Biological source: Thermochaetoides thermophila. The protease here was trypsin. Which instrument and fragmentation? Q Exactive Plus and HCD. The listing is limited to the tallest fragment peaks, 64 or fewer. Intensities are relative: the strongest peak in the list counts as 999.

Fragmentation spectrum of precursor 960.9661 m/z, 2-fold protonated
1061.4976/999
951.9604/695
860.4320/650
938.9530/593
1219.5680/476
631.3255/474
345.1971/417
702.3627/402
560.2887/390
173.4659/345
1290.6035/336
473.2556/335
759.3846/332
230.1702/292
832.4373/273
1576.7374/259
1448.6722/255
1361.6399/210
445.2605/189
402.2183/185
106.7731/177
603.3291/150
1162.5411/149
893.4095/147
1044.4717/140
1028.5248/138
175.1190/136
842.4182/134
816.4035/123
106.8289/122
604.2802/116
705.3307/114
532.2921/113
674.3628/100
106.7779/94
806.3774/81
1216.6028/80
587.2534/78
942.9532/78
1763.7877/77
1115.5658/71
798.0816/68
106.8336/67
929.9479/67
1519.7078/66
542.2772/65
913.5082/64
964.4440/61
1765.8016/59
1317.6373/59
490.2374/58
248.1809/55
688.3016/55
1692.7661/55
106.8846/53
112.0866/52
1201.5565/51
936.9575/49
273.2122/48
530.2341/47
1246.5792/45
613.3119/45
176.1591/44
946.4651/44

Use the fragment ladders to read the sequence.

Given a precursor m/z of 960.9661 and a charge of 2+, the neutral mass equals 1919.918 Da.

y ladder from the C-terminus, baseline water + proton = 19.018:
y1 175.1190: +156.1012 = R
y(n) 490.2374: +315.1184 = a mass that would fit E + W
y(n) 604.2802: +114.0428 = possibly N, or G + G
y(n) 705.3307: +101.0505 = T
y(n) 806.3774: +101.0467 = T
y(n) 893.4095: +87.0321 = S
y(n) 964.4440: +71.0345 = A
y(n) 1061.4976: +97.0536 = P
y(n) 1162.5411: +101.0435 = T
y(n) 1219.5680: +57.0269 = G
y(n) 1290.6035: +71.0355 = A
y(n) 1361.6399: +71.0364 = A
y(n) 1448.6722: +87.0323 = S
y(n) 1519.7078: +71.0356 = A
y(n) 1576.7374: +57.0296 = G
End of the y ladder to MH+: 344.19 = D with the terminal +229.16

b ions: N-terminus first, starting mass one proton (1.007):
b1 345.1971: +344.1898 = D with the terminal +229.16
b2 402.2183: +57.0212 = G
b3 473.2556: +71.0373 = A
b4 560.2887: +87.0331 = S
b5 631.3255: +71.0368 = A
b6 702.3627: +71.0372 = A
b7 759.3846: +57.0219 = G
b8 860.4320: +101.0474 = T
b10 1028.5248: +168.0928 = a mass that would fit A + P
b12 1216.6028: +188.0780 = a mass that would fit G + M, or S + T

Sequence with mass gaps: (tmt)-DGASAAGTPASTT<114.0428><315.1184>R.

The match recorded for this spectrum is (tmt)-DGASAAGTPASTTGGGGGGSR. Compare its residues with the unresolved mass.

- GG: calculated 114.043, observed 114.0428
- GGGGS: calculated 315.118, observed 315.1184
The whole peptide comes to 1919.914 Da, against 1919.918 measured.

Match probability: 99%
Assignments: 112.09 = Imm-R-NH3; 175.12 = y1; 230.17 = whole tag; 345.20 = b1; 402.22 = b2; 445.26 = a3; 473.26 = b3; 490.24 = y6; 530.23 = y7-NH3; 532.29 = a4; 542.28 = b4-H2O; 560.29 = b4; 587.25 = y8-NH3; 603.33 = a5; 604.28 = y8; 613.31 = b5-H2O; 631.33 = b5; 674.36 = a6; 688.30 = y9-NH3; 702.36 = b6; 705.33 = y9; 759.38 = b7; 806.38 = y10; 832.44 = a8; 842.42 = b8-H2O; 860.43 = b8; 893.41 = y11; 951.96 = precursor-H2O²⁺; 964.44 = y12; 1028.52 = b10; 1044.47 = y13-NH3; 1061.50 = y13; 1162.54 = y14; 1201.56 = y15-H2O; 1216.60 = b12; 1219.57 = y15; 1290.60 = y16; 1361.64 = y17; 1448.67 = y18; 1519.71 = y19; 1576.74 = y20